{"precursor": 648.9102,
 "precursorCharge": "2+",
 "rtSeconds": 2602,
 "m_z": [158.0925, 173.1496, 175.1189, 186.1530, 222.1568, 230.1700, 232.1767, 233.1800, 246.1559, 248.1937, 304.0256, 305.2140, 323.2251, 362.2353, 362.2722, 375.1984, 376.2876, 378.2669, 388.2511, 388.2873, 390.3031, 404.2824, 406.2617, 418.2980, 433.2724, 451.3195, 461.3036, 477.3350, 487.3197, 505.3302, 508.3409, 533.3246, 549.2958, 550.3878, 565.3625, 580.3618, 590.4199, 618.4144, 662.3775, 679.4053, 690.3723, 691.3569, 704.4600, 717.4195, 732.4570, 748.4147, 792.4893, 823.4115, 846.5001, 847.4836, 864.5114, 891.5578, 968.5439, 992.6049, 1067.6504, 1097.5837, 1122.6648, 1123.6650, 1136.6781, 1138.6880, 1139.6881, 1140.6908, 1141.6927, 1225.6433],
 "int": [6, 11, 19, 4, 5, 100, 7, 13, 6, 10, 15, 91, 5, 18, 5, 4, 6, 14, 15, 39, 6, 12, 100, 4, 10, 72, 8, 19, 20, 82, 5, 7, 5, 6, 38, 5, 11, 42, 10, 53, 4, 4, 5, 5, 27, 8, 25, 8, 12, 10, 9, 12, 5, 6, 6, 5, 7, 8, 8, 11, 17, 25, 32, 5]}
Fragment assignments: 305.2140 tag ion, 378.2669 a1, 406.2617 b1, 451.3195 y1, 477.3350 a2, 487.3197 b2-H2O, 505.3302 b2, 508.3409 y2, 565.3625 y3, 590.4199 a3, 618.4144 b3, 662.3775 y4-NH3, 679.4053 y4, 704.4600 a4, 732.4570 b4, 792.4893 y5, 846.5001 b6, 891.5578 y6
Best hit: (+304.21)-TVLNGGK(+304.21)
Match probability: 70%

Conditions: The sample analysed here came from Rattus norvegicus. Sample details: strain: Wistar (RjHan:WI), male; material: liver; fraction: 2. The enzyme used for digestion was trypsin. Acquisition: HCD on Q Exactive HF.